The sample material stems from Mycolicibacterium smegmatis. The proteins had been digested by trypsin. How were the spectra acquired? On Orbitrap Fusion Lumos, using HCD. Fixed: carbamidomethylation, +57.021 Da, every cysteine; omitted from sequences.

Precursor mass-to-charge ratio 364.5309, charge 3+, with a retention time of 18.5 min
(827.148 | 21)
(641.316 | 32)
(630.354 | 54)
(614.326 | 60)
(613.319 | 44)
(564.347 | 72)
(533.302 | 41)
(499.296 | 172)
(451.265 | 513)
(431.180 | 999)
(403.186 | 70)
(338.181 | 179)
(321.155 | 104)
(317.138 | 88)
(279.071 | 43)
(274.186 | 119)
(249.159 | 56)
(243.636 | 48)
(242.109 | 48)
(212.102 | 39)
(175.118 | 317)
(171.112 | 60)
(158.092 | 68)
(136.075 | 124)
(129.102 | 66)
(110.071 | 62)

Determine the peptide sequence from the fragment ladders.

The precursor m/z of 364.5309 at charge 3+ translates to a neutral mass of 1090.571 Da.

Start at 19.018 (water plus a proton) and follow the y series from the C-terminus:
y1 175.118: +156.100 = R
y2 338.181: +163.063 = Y
y3 451.265: +113.084 = L/I
y4 564.347: +113.082 = L/I
Gap between the last y ion and the whole peptide (MH+): 527.23 = an unresolved gap

From the N-terminus, the b series, with one proton (1.007) as its origin:
b2 317.138: +316.131 = possibly C(+57.02) + R (order not shown)
b3 431.180: +114.042 = N
b5 641.316: +210.136 = possibly L/I + P (order not shown)
From the last b ion to the whole peptide (MH+, less water): 432.25 = an unresolved gap

b 431.180 plus y 564.347 differs from the neutral mass plus two protons by 97.06 = P

These singly charged ions give only part of the sequence: [316.131 Da]NPLLYR. Each L may be isoleucine.

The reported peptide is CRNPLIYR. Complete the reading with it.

The gap of 316.131 is C(cam)R, calculated 316.132.
Calculated mass 1090.571 Da; observed 1090.571 Da.

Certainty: 0.99
Annotated peaks: 175.118 is y1; 338.181 is y2; 451.265 is y3; 564.347 is y4; 317.138 is b2; 431.180 is b3; 641.316 is b5; 158.092 is y1-NH3; 321.155 is y2-NH3; 403.186 is a3; 613.319 is a5; 212.102 is internal NP; 136.075 is imm(Y)